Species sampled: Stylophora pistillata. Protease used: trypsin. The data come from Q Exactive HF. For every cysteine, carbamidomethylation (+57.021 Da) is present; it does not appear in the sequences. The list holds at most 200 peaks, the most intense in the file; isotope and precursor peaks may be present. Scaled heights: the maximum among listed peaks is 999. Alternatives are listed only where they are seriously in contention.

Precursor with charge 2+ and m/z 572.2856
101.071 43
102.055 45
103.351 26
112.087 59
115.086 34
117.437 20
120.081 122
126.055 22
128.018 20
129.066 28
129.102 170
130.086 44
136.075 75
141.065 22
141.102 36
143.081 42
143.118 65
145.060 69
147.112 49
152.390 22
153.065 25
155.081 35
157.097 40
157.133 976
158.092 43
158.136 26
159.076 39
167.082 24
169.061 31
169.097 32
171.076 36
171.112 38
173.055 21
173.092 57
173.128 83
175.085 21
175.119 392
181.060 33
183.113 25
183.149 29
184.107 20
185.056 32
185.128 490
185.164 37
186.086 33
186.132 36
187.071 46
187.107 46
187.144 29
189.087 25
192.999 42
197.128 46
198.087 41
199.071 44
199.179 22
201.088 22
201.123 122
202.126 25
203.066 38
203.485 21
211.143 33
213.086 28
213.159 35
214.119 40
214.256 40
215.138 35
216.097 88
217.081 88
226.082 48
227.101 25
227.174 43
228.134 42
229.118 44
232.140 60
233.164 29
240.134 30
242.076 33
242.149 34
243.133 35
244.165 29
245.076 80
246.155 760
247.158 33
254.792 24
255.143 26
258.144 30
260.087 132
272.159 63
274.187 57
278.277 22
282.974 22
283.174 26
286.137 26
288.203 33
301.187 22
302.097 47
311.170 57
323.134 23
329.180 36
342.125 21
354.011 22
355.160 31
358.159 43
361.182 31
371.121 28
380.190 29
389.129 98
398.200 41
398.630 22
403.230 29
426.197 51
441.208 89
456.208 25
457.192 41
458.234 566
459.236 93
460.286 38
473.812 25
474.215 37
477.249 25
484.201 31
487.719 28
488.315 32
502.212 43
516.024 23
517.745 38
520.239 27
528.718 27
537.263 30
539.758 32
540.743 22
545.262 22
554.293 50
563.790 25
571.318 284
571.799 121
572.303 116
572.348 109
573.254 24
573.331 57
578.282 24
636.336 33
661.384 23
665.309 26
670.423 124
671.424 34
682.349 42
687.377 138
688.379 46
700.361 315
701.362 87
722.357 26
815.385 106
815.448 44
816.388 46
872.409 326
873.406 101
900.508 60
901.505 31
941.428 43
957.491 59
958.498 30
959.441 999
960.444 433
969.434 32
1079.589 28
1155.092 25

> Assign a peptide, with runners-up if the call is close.
ALSGDELPN[Deamidated]AR
Chance of being right: 99%

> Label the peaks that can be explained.
m/z 102.055: E immonium
m/z 112.087: R-NH3 immonium
m/z 145.060: int. SG
m/z 157.133: a2
m/z 158.092: y1-NH3
m/z 158.136: a2 isotope
m/z 159.076: int. N[Deamidated]A-CO
m/z 173.055: int. GD
m/z 173.128: int. LS-CO
m/z 175.119: y1
m/z 183.113: int. LS-H2O
m/z 183.149: int. LP-CO
m/z 185.128: b2
m/z 186.132: b2 isotope
m/z 187.071: int. N[Deamidated]A
m/z 201.123: int. LS
m/z 202.126: int. LS isotope
m/z 211.143: int. LP
m/z 213.086: int. PN[Deamidated]
m/z 215.138: int. EL-CO
m/z 217.081: int. DE-CO
m/z 240.134: int. LSG-H2O
m/z 242.076: int. SGD-H2O
m/z 243.133: int. EL
m/z 244.165: a3
m/z 245.076: int. DE
m/z 246.155: y2
m/z 247.158: y2 isotope
m/z 258.144: int. LSG
m/z 260.087: int. SGD
m/z 272.159: b3
m/z 301.187: a4
m/z 302.097: int. GDE
m/z 311.170: b4-H2O
m/z 329.180: b4
m/z 358.159: int. DEL
m/z 361.182: y3
m/z 389.129: int. SGDE
m/z 426.197: b5-H2O
m/z 441.208: y4-NH3
m/z 458.234: y4
m/z 459.236: y4 isotope
m/z 554.293: y5-NH3
m/z 682.349: y6-H2O
m/z 700.361: y6
m/z 701.362: y6 isotope
m/z 815.385: y7
m/z 816.388: y7 isotope
m/z 872.409: y8
m/z 873.406: y8 isotope
m/z 941.428: y9-H2O
m/z 959.441: y9
m/z 960.444: y9 isotope

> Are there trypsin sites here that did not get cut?
No, none.

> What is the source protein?
Peroxidasin-like (PXDN, A0A2B4RST0), residues 412 to 422.

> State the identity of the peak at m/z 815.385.
m/z 815.385 represents y7, namely the last 7 residues (DELPNAR), charge 1+.